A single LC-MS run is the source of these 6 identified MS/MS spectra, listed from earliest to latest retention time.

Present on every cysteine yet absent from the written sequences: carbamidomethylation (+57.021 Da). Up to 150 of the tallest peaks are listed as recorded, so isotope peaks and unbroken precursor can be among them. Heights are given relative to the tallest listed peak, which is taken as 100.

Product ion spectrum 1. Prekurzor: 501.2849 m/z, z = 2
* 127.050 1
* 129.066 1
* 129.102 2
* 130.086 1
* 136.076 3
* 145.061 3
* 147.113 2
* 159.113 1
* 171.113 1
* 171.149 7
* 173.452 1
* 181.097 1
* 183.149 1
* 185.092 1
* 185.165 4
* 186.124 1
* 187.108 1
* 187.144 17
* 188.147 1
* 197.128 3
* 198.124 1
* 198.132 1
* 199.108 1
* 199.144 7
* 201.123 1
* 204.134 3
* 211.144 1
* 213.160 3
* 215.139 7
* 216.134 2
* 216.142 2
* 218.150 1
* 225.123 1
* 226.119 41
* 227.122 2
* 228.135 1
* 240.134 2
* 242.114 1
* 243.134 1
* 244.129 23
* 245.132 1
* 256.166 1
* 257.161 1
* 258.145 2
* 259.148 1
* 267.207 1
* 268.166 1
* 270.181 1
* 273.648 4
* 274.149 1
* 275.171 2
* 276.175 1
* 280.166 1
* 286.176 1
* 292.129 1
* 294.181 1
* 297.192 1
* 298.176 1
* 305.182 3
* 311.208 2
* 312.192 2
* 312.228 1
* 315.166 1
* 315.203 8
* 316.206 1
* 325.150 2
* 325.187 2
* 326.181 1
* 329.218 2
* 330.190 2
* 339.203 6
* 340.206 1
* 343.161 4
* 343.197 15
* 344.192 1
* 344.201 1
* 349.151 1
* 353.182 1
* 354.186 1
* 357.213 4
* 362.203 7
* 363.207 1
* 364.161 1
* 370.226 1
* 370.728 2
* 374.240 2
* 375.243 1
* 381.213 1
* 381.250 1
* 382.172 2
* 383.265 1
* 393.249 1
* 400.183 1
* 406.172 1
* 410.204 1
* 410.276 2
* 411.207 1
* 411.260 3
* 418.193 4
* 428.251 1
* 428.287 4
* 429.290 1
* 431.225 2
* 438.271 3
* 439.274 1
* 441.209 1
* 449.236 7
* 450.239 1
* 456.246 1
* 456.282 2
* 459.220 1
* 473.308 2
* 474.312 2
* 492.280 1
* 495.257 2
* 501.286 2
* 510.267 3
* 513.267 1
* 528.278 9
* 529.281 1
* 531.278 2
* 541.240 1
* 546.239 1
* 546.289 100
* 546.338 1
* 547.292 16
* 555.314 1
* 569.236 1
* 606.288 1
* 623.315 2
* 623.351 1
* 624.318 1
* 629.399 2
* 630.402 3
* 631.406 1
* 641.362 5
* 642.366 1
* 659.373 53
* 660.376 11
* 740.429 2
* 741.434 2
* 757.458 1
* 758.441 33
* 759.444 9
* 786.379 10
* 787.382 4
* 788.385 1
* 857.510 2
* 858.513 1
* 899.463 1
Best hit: GSVVLPSGTGK (99%)
Explained intensity: 74% | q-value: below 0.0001
Interpreted peaks: 127.050 (b2-H2O), 129.102 (y1-H2O), 130.086 (y1-NH3), 145.061 (b2), 147.113 (y1), 171.149 (int(VV-CO)), 183.149 (int(LP-CO)), 185.092 (int(PS)), 185.165 (int(VL-CO)), 186.124 (y2-H2O), 187.108 (y2-NH3), 199.144 (int(VV)), 204.134 (y2), 211.144 (int(LP)), 213.160 (int(VL)), 216.134 (a3), 225.123 (y5++), 226.119 (b3-H2O), 227.122 (b3-H2O 13C), 242.114 (int(PSG)), 244.129 (b3), 245.132 (b3 13C), 268.166 (int(SVV-H2O)), 273.648 (y6++), 274.149 (y6++ 13C), 280.166 (int(LPS-H2O)), 286.176 (int(SVV)), 298.176 (int(LPS)), 305.182 (y3), 312.228 (int(VVL)), 315.203 (a4), 316.206 (a4 13C), 325.187 (b4-H2O), 330.190 (y7++), 343.161 (int(PSGT)), 343.197 (b4), 344.192 (y4-H2O), 344.201 (b4 13C), 362.203 (y4), 363.207 (y4 13C), 400.183 (int(PSGTG)), 428.287 (a5), 429.290 (a5 13C), 431.225 (y5-H2O), 438.271 (b5-H2O), 439.274 (b5-H2O 13C), 449.236 (y5), 450.239 (y5 13C), 456.282 (b5), 492.280 (parent-H2O++), 501.286 (parent++), 528.278 (y6-H2O), 529.281 (y6-H2O 13C), 546.289 (y6), 547.292 (y6 13C), 641.362 (y7-H2O), 642.366 (y7-H2O 13C), 659.373 (y7), 660.376 (y7 13C), 740.429 (y8-H2O), 758.441 (y8), 759.444 (y8 13C), 857.510 (y9), 858.513 (y9 13C)
Probable second peptide in the scan: EIQGVVVQK (2+), giving 243.134 (b2), 275.171 (y2), 374.240 (y3), 473.308 (y4), 629.399 (y6), 757.458 (y7)

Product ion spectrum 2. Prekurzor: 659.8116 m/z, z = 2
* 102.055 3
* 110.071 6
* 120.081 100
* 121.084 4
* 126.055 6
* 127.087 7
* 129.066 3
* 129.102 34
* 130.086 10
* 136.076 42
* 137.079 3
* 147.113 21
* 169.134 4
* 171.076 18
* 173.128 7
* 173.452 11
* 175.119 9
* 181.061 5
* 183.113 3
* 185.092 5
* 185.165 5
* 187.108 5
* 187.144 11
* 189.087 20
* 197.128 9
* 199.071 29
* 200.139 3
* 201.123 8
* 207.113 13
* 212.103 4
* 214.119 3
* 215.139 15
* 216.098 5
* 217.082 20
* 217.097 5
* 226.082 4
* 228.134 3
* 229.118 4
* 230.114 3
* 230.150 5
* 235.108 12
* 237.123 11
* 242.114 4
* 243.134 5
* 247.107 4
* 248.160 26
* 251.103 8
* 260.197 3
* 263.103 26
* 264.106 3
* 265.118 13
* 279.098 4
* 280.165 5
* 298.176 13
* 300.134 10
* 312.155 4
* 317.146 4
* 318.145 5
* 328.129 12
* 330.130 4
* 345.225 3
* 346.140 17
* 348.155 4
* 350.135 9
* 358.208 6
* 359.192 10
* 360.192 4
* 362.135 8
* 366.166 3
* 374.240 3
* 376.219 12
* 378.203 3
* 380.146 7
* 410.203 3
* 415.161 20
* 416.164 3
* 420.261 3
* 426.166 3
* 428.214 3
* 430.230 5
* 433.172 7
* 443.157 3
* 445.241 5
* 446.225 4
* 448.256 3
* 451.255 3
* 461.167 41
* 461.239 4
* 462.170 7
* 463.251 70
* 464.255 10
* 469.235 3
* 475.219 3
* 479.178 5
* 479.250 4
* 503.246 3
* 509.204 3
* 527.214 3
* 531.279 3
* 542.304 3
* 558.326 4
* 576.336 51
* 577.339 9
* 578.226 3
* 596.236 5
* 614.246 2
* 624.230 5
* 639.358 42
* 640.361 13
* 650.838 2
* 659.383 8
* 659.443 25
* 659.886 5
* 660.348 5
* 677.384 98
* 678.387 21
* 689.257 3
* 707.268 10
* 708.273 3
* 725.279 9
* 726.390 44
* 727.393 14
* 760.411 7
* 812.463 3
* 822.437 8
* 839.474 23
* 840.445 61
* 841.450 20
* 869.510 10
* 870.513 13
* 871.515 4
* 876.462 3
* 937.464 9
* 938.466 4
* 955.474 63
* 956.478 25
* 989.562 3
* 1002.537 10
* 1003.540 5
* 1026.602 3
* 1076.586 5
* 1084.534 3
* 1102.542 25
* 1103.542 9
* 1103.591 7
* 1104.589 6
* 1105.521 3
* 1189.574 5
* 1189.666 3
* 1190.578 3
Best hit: ESFDYTLSQTK (99%)
Explained intensity: 66% | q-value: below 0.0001
Interpreted peaks: 102.055 (a1), 120.081 (F immonium), 121.084 (F immonium 13C), 129.102 (y1-H2O), 130.086 (y1-NH3), 136.076 (Y immonium), 137.079 (Y immonium 13C), 147.113 (y1), 173.128 (int(LS-CO)), 183.113 (int(LS-H2O)), 189.087 (a2), 199.071 (b2-H2O), 201.123 (int(LS)), 207.113 (int(SF-CO)), 212.103 (int(QT-H2O)), 216.098 (int(SQ)), 217.082 (b2), 217.097 (int(SF-H2O)), 230.114 (int(QT)), 230.150 (y2-H2O), 235.108 (int(SF)), 237.123 (int(YT-CO)), 247.107 (int(YT-H2O)), 248.160 (y2), 251.103 (int(DY-CO)), 263.103 (int(FD)), 264.106 (int(FD) 13C), 265.118 (int(YT)), 279.098 (int(DY)), 317.146 (int(SQT)), 346.140 (b3-H2O), 350.135 (int(SFD)), 358.208 (y3-H2O), 359.192 (y3-NH3), 360.192 (int(YTL-H2O)), 362.135 (int(DYT-H2O)), 376.219 (y3), 378.203 (int(YTL)), 380.146 (int(DYT)), 426.166 (int(FDY)), 430.230 (int(TLSQ)), 445.241 (y4-H2O), 446.225 (y4-NH3), 461.167 (b4-H2O), 462.170 (b4-H2O 13C), 463.251 (y4), 464.255 (y4 13C), 469.235 (y8-H2O++), 479.178 (b4), 527.214 (int(FDYT)), 558.326 (y5-H2O), 576.336 (y5), 577.339 (y5 13C), 624.230 (b5-H2O), 677.384 (y6), 678.387 (y6 13C), 725.279 (b6-H2O), 822.437 (y7-H2O), 840.445 (y7), 841.450 (y7 13C), 937.464 (y8-H2O), 938.466 (y8-H2O 13C), 955.474 (y8), 956.478 (y8 13C), 1084.534 (y9-H2O), 1102.542 (y9), 1103.542 (y9 13C), 1189.574 (y10), 1190.578 (y10 13C)
Probable second peptide in the scan: ITTYLSPGGPGVR (2+), giving 175.119 (y1), 215.139 (b2), 479.250 (b4), 542.304 (y6), 639.358 (y7), 726.390 (y8), 839.474 (y9), 1002.537 (y10), 1103.591 (y11)

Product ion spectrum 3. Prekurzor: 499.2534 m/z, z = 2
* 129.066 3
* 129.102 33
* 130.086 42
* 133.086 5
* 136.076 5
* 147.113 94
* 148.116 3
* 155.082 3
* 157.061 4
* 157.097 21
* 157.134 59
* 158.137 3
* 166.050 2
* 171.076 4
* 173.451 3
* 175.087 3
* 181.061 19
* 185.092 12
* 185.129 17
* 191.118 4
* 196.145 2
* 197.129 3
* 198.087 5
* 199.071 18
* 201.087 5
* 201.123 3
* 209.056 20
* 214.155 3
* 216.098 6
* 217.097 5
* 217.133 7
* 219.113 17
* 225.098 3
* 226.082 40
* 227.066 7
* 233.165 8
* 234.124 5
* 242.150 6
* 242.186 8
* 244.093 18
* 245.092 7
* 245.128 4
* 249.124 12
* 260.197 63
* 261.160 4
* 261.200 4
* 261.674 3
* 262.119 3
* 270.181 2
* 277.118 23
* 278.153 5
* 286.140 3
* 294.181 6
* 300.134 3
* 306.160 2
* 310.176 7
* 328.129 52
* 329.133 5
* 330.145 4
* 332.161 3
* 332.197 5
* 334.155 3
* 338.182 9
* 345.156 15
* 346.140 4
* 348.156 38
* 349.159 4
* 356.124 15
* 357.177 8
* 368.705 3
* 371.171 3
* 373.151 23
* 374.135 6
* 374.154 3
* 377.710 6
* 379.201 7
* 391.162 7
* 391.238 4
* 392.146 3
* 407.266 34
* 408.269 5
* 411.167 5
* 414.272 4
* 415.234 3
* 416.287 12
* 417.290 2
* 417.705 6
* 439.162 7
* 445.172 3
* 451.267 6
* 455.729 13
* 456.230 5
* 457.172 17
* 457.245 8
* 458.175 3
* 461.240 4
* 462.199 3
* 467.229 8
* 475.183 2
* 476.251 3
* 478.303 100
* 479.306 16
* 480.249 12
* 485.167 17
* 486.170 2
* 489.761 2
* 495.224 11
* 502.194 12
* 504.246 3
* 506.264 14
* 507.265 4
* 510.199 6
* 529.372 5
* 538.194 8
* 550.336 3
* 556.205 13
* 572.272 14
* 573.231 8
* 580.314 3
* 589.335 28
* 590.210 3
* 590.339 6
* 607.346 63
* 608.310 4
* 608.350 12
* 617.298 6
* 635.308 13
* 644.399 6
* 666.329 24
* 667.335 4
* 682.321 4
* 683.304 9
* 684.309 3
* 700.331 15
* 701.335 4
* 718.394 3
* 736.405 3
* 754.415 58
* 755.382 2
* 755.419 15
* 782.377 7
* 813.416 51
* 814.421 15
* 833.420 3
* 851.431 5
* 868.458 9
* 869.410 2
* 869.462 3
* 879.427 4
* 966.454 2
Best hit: ENFEAFIK (99%)
Explained intensity: 52% | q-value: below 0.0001
Interpreted peaks: 129.102 (y1-H2O), 130.086 (y1-NH3), 147.113 (y1), 148.116 (y1 13C), 191.118 (int(AF-CO)), 201.087 (int(EA)), 216.098 (a2), 219.113 (int(AF)), 226.082 (b2-H2O), 227.066 (b2-NH3), 233.165 (int(FI-CO)), 234.124 (int(NF-CO)), 242.186 (y2-H2O), 244.093 (b2), 249.124 (int(FE-CO)), 260.197 (y2), 261.160 (int(FI)), 261.200 (y2 13C), 262.119 (int(NF)), 277.118 (int(FE)), 330.145 (int(FEA-H2O)), 332.197 (int(AFI)), 348.156 (int(FEA)), 349.159 (int(FEA) 13C), 368.705 (y6-H2O++), 373.151 (b3-H2O), 374.135 (b3-NH3), 374.154 (b3-H2O 13C), 377.710 (y6++), 391.162 (b3), 407.266 (y3), 408.269 (y3 13C), 461.240 (int(EAFI)), 462.199 (int(NFEA)), 478.303 (y4), 479.306 (y4 13C), 495.224 (int(FEAF)), 502.194 (b4-H2O), 573.231 (b5-H2O), 589.335 (y5-H2O), 590.339 (y5-H2O 13C), 607.346 (y5), 608.350 (y5 13C), 736.405 (y6-H2O), 754.415 (y6), 755.419 (y6 13C), 851.431 (y7-NH3), 868.458 (y7), 869.462 (y7 13C)
Probable second peptide in the scan: AILQDFYK (2+), giving 185.129 (b2), 310.176 (y2), 457.245 (y3), 572.272 (y4), 700.331 (y5), 813.416 (y6)

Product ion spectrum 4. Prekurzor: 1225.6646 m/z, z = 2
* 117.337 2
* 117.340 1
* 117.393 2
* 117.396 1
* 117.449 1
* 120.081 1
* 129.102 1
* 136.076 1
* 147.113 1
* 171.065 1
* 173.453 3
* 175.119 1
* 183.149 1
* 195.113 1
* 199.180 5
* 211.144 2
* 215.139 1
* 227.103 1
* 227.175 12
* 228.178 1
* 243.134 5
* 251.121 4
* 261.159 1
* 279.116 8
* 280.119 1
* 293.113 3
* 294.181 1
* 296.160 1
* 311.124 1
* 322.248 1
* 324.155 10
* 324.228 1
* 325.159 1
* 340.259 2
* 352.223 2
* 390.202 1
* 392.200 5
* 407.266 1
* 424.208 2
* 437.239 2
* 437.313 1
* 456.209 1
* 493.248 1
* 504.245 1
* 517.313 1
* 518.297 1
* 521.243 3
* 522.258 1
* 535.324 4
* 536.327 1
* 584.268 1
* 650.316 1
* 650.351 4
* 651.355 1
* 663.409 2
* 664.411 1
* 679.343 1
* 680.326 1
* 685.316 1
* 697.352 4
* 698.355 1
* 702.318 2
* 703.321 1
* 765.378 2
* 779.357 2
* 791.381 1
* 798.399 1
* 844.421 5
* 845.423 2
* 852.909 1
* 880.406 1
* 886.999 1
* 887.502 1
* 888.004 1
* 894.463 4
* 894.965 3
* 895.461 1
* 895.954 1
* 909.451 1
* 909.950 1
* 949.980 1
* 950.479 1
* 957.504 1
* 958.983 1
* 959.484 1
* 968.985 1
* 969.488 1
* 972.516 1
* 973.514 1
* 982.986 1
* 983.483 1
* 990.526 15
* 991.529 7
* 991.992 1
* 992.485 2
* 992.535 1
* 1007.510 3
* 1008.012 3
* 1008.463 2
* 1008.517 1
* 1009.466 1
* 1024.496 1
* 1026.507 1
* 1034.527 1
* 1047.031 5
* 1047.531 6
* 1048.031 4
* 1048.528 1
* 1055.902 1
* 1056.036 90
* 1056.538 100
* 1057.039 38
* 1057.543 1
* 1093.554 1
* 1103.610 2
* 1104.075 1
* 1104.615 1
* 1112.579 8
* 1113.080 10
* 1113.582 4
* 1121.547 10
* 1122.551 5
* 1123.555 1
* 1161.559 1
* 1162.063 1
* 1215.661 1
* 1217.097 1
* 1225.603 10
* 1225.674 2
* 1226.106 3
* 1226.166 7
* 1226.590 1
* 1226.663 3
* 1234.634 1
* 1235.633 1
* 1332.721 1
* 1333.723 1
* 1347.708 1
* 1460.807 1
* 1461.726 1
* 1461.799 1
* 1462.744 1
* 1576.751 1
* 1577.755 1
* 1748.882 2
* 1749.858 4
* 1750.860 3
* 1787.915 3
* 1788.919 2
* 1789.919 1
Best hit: LILPPEPTQETQIPKDDQLFK (99%)
Explained intensity: 74% | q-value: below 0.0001
Interpreted peaks: 120.081 (F immonium), 129.102 (y1-H2O), 147.113 (y1), 183.149 (int(LP-CO)), 195.113 (int(PP)), 199.180 (a2), 211.144 (int(LP)), 227.103 (int(PE)), 227.175 (b2), 228.178 (b2 13C), 261.159 (int(LF)), 294.181 (y2), 322.248 (b3-H2O), 324.155 (int(PPE)), 324.228 (int(ILP)), 325.159 (int(PPE) 13C), 340.259 (b3), 407.266 (y3), 437.239 (int(LPPE)), 437.313 (b4), 456.209 (int(EPTQ)), 504.245 (int(DQLF)), 517.313 (y4-H2O), 518.297 (y4-NH3), 522.258 (int(PPEPT)), 535.324 (y4), 536.327 (y4 13C), 584.268 (int(PKDDQ)), 650.316 (int(PPEPTQ)), 650.351 (y5), 651.355 (y5 13C), 663.409 (b6), 664.411 (b6 13C), 685.316 (int(PTQETQ)), 697.352 (int(PKDDQL)), 698.355 (int(PKDDQL) 13C), 765.378 (y6), 894.463 (y15++), 894.965 (y15++ 13C), 895.461 (y15++ 13C2), 950.479 (y16-NH3++), 958.983 (y16++), 959.484 (y16++ 13C), 972.516 (y8-H2O), 973.514 (y8-H2O 13C), 990.526 (y8), 991.529 (y8 13C), 992.535 (y8 13C2), 1007.510 (y17++), 1008.012 (y17++ 13C), 1008.517 (y17++ 13C2), 1047.031 (y18-H2O++), 1047.531 (y18-H2O++ 13C), 1048.031 (y18-H2O++ 13C2), 1048.528 (y18-H2O++ 13C3), 1056.036 (y18++), 1056.538 (y18++ 13C), 1057.039 (y18++ 13C2), 1057.543 (y18++ 13C3), 1103.610 (y9), 1104.075 (y19-NH3++), 1104.615 (y9 13C), 1112.579 (y19++), 1113.080 (y19++ 13C), 1113.582 (y19++ 13C2), 1332.721 (y11), 1333.723 (y11 13C), 1347.708 (b12), 1460.807 (b13), 1461.799 (b13 13C), 1787.915 (y15), 1788.919 (y15 13C), 1789.919 (y15 13C2)

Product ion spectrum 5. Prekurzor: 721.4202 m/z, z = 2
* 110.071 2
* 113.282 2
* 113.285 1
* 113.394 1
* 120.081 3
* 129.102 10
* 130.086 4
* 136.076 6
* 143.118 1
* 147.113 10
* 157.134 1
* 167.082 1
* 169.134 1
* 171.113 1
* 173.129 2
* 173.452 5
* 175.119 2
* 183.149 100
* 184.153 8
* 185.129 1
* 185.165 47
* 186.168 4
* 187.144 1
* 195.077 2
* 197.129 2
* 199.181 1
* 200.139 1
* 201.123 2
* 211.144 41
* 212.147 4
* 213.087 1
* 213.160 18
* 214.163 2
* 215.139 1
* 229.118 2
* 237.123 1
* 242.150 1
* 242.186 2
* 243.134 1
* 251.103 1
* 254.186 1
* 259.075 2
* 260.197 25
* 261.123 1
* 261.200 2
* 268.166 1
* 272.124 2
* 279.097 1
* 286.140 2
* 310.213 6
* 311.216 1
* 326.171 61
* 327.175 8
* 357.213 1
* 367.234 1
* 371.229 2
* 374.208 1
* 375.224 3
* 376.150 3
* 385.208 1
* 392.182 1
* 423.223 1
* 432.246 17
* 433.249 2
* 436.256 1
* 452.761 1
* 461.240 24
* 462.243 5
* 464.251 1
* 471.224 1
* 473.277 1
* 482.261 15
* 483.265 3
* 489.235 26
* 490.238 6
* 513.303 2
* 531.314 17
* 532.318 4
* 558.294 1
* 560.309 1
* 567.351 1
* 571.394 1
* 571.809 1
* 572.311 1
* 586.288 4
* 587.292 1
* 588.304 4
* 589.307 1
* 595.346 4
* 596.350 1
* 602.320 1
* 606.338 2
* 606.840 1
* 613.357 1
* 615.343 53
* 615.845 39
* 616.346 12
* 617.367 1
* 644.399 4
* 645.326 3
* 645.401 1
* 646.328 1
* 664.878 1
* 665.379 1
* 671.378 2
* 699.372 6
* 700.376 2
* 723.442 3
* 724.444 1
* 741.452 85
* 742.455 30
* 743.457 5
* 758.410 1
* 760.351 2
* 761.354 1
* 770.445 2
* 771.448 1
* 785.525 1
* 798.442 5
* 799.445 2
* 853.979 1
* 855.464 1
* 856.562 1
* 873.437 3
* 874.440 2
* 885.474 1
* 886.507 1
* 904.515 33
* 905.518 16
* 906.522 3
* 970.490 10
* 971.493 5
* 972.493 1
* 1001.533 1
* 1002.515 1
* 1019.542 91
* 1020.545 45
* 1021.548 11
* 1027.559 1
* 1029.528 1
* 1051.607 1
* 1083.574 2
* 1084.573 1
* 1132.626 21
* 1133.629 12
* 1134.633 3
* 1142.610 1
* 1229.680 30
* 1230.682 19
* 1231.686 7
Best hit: IVPIDYPIVGDLK (99%)
Explained intensity: 89% | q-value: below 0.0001
Interpreted peaks: 129.102 (y1-H2O), 130.086 (y1-NH3), 136.076 (Y immonium), 147.113 (y1), 169.134 (int(VP-CO)), 183.149 (int(PI-CO)), 184.153 (int(PI-CO) 13C), 185.165 (a2), 186.168 (a2 13C), 197.129 (int(VP)), 201.123 (int(ID-CO)), 211.144 (int(PI)), 212.147 (int(PI) 13C), 213.160 (b2), 214.163 (b2 13C), 229.118 (int(ID)), 242.186 (y2-H2O), 251.103 (int(DY-CO)), 260.197 (y2), 261.123 (int(YP)), 261.200 (y2 13C), 272.124 (int(VGD)), 279.097 (int(DY)), 286.140 (int(GDL)), 310.213 (b3), 311.216 (b3 13C), 326.171 (int(PID)), 327.175 (int(PID) 13C), 357.213 (y3-H2O), 367.234 (int(PIVG)), 371.229 (y7++), 374.208 (int(YPI)), 375.224 (y3), 376.150 (int(DYP)), 385.208 (int(IVGD)), 392.182 (int(IDY)), 432.246 (y4), 433.249 (y4 13C), 452.761 (y8++), 473.277 (int(YPIV)), 482.261 (int(PIVGD)), 483.265 (int(PIVGD) 13C), 489.235 (int(PIDY)), 490.238 (int(PIDY) 13C), 513.303 (y5-H2O), 531.314 (y5), 532.318 (y5 13C), 586.288 (int(PIDYP)), 587.292 (int(PIDYP) 13C), 595.346 (int(PIVGDL)), 596.350 (int(PIVGDL) 13C), 606.338 (y11-H2O++), 606.840 (y11-H2O++ 13C), 615.343 (y11++), 615.845 (y11++ 13C), 616.346 (y11++ 13C2), 644.399 (y6), 645.401 (y6 13C), 664.878 (y12++), 665.379 (y12++ 13C), 699.372 (int(PIDYPI)), 700.376 (int(PIDYPI) 13C), 723.442 (y7-H2O), 724.444 (y7-H2O 13C), 741.452 (y7), 742.455 (y7 13C), 743.457 (y7 13C2), 770.445 (a7), 771.448 (a7 13C), 798.442 (b7), 799.445 (b7 13C), 886.507 (y8-H2O), 904.515 (y8), 905.518 (y8 13C), 906.522 (y8 13C2), 1001.533 (y9-H2O), 1002.515 (y9-NH3), 1019.542 (y9), 1020.545 (y9 13C), 1021.548 (y9 13C2), 1132.626 (y10), 1133.629 (y10 13C), 1134.633 (y10 13C2), 1229.680 (y11), 1230.682 (y11 13C), 1231.686 (y11 13C2)

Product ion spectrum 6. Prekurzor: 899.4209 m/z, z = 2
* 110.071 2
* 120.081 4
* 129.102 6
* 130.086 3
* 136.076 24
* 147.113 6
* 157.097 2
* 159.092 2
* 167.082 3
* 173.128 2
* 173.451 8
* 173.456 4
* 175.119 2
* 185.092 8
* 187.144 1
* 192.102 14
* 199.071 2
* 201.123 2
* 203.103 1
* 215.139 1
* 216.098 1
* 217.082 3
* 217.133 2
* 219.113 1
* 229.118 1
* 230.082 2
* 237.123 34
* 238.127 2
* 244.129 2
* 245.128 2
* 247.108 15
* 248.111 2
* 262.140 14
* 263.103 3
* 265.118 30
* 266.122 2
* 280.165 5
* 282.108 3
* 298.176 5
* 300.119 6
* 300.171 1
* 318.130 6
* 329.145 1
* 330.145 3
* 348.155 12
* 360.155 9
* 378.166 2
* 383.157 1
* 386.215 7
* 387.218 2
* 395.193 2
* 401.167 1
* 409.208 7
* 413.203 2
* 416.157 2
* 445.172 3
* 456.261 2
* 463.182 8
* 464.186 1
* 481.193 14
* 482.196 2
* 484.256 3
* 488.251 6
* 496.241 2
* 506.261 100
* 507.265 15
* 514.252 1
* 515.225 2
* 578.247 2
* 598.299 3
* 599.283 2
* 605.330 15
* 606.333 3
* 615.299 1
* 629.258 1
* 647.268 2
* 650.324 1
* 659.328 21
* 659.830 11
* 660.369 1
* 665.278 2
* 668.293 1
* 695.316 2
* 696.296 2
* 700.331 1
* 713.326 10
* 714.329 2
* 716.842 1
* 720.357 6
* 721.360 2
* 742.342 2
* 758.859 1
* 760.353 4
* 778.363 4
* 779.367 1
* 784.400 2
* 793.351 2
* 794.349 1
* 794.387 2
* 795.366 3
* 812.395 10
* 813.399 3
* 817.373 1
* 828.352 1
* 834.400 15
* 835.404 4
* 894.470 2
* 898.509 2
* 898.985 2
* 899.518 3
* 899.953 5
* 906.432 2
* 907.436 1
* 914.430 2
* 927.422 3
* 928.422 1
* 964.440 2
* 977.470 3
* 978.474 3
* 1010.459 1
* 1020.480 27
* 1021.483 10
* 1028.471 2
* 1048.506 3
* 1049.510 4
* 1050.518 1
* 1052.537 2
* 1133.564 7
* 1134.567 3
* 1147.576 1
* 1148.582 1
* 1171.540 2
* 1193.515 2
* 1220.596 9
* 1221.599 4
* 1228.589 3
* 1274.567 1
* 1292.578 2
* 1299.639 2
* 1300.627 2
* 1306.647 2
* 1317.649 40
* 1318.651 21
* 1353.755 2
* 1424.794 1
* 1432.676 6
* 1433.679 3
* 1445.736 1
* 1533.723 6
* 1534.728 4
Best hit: YTTDPSLWNDVPFDK (99%)
Explained intensity: 80% | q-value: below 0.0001
Interpreted peaks: 120.081 (F immonium), 129.102 (y1-H2O), 130.086 (y1-NH3), 136.076 (Y immonium), 147.113 (y1), 157.097 (int(PS-CO)), 159.092 (W immonium), 167.082 (int(PS-H2O)), 173.128 (int(SL-CO)), 185.092 (int(PS)), 199.071 (int(TD-H2O)), 201.123 (int(SL)), 203.103 (int(TT)), 217.082 (int(TD)), 217.133 (int(PF-CO)), 237.123 (a2), 238.127 (a2 13C), 244.129 (y2-H2O), 245.128 (int(PF)), 247.108 (b2-H2O), 248.111 (b2-H2O 13C), 262.140 (y2), 265.118 (b2), 266.122 (b2 13C), 280.165 (int(PSL-H2O)), 282.108 (int(DPS-H2O)), 298.176 (int(PSL)), 300.119 (int(DPS)), 300.171 (int(LW)), 318.130 (int(TTD)), 329.145 (int(NDV)), 348.155 (b3-H2O), 360.155 (int(PFD)), 401.167 (int(TDPS)), 409.208 (y3), 413.203 (int(DPSL)), 416.157 (int(WND)), 463.182 (b4-H2O), 464.186 (b4-H2O 13C), 481.193 (b4), 482.196 (b4 13C), 484.256 (int(PSLW)), 488.251 (y4-H2O), 506.261 (y4), 507.265 (y4 13C), 515.225 (int(WNDV)), 578.247 (b5), 598.299 (int(PSLWN)), 605.330 (y5), 606.333 (y5 13C), 647.268 (b6-H2O), 650.324 (y11-H2O++), 659.328 (y11++), 659.830 (y11++ 13C), 665.278 (b6), 713.326 (int(PSLWND)), 714.329 (int(PSLWND) 13C), 716.842 (y12++), 720.357 (y6), 721.360 (y6 13C), 758.859 (y13-NH3++), 760.353 (b7-H2O), 778.363 (b7), 779.367 (b7 13C), 817.373 (y7-NH3), 834.400 (y7), 835.404 (y7 13C), 964.440 (b8), 1020.480 (y8), 1021.483 (y8 13C), 1133.564 (y9), 1134.567 (y9 13C), 1193.515 (b10), 1220.596 (y10), 1221.599 (y10 13C), 1274.567 (b11-H2O), 1292.578 (b11), 1299.639 (y11-H2O), 1300.627 (y11-NH3), 1317.649 (y11), 1318.651 (y11 13C), 1432.676 (y12), 1433.679 (y12 13C), 1533.723 (y13), 1534.728 (y13 13C)
Probable second peptide in the scan: FDVEGTVAAIEYDPNR (2+), giving 175.119 (y1), 263.103 (b2), 386.215 (y3), 793.351 (y6), 906.432 (y7), 977.470 (y8), 1048.506 (y9), 1147.576 (y10)

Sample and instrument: Species listed for the study: Sulfurospirillum multivorans and Sulfurospirillum cavolei NBRC 109482. Sample conditions: material: cells; extract: crude extract, short SDS gel cleanup. The proteins were cleaved with trypsin. Instrument = Orbitrap Fusion; fragmentation = HCD.